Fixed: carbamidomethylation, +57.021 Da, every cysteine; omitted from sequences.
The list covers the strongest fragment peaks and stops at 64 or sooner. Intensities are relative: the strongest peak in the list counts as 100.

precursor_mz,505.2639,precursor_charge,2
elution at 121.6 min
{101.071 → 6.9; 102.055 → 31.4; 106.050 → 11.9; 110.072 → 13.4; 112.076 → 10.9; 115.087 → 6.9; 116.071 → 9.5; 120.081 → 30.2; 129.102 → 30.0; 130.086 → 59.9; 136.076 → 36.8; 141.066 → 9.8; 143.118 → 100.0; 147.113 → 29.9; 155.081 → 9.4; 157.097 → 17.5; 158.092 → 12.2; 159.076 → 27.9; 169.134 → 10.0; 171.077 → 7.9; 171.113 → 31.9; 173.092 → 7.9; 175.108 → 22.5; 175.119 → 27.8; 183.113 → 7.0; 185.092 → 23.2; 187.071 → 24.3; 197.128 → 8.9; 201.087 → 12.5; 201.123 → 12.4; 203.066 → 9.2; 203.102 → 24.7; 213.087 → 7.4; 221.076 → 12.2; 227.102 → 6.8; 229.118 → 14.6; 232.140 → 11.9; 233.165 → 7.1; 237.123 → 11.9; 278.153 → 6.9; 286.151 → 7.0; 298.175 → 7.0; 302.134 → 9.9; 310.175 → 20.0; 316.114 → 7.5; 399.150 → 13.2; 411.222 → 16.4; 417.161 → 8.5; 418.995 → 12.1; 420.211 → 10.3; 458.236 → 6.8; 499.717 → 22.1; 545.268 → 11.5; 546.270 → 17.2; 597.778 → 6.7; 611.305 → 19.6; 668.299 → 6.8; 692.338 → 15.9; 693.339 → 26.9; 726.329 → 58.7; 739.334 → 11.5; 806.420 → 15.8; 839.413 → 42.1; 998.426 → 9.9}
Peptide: GLIDAETYK
Estimated confidence: 99%
Runners-up: nothing close
PTMs: none | Chemical formula: C45H72N10O16 | Theoretical neutral mass: 1008.5128 Da | Intensity explained: 45% | Protein match: Calponin-homology (CH) domain-containing protein (Bm7639, A0A4E9FH07) | Protein's organism: Brugia malayi | Measured neutral mass: 1008.513 Da
Interpreted peaks:
mz,ion
102.055,Imm-E
129.102,y1-18
130.086,y1-17
136.076,Imm-Y
143.118,a2
147.113,y1
171.113,b2
302.134,AET internal
310.175,y2
316.114,DAE internal
411.222,y3
417.161,DAET internal
420.211,y7^2
611.305,y5
726.329,y6
839.413,y7

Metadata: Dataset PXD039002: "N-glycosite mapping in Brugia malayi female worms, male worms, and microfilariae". The sample is from Brugia malayi. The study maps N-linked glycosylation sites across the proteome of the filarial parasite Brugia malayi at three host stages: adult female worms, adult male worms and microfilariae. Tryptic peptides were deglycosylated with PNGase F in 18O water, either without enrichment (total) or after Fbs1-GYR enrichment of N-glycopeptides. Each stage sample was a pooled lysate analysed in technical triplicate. Sample details: material: whole worms; time: adult male; treatment: PNGase F deglycosylation in 18O water; extract: total tryptic peptides (no enrichment). Digest: trypsin. The experiment used Q Exactive as its mass spectrometer.